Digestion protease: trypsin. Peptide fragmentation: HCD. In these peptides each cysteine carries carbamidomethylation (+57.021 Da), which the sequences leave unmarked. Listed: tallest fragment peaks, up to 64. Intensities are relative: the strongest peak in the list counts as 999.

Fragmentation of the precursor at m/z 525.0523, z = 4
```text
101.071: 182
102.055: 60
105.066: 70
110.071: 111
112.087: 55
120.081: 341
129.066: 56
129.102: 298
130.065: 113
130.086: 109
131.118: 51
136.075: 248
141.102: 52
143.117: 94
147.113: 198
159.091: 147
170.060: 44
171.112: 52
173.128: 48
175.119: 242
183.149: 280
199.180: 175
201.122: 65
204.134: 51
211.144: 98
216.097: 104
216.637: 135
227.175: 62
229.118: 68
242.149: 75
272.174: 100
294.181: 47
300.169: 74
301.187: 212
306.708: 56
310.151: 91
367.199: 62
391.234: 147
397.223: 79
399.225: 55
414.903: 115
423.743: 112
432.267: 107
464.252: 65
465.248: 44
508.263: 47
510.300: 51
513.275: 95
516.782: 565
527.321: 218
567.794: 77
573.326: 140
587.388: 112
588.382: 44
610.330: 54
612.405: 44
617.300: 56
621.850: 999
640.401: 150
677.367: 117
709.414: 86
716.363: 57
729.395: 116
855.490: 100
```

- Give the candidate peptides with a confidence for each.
  KIVEGISQPIWLVSDTRR (confidence 99%)

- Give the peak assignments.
  imm Q (101.071), imm E (102.055), imm R-NH3 (112.087), int(GI-CO) (143.117), imm W (159.091), int(GI) (171.112), int(IS-CO) (173.128), y_1 (175.119), int(PI-CO) (183.149), int(IS) (201.122), int(PI) (211.144), int(SQ) (216.097), y_3^2 (216.637), int(VE) (229.118), int(IW-CO) (272.174), int(IW) (300.169), y_6^2 (367.199), int(PIW) (397.223), int(IVEG) (399.225), y_10^3 (414.903), y_7^2 (423.743), y_3 (432.267), y_8-NH3^2 (508.263), y_8^2 (516.782), b_5 (527.321), y_9^2 (573.326), a_6 (612.405), y_5-NH3 (617.300), y_10^2 (621.850), b_6 (640.401), y_11-NH3^2 (677.367), y_6-NH3 (716.363), y_12^2 (729.395), b_8 (855.490)

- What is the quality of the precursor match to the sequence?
  The calculated m/z equals 525.0508; accordingly, the error equals +2.8 ppm.

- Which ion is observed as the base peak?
  That peak, m/z 621.850, is y_10^2: the last 10 residues (PIWLVSDTRR), charge 2+.

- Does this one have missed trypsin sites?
  The sequence shows 2: after K1 and R17.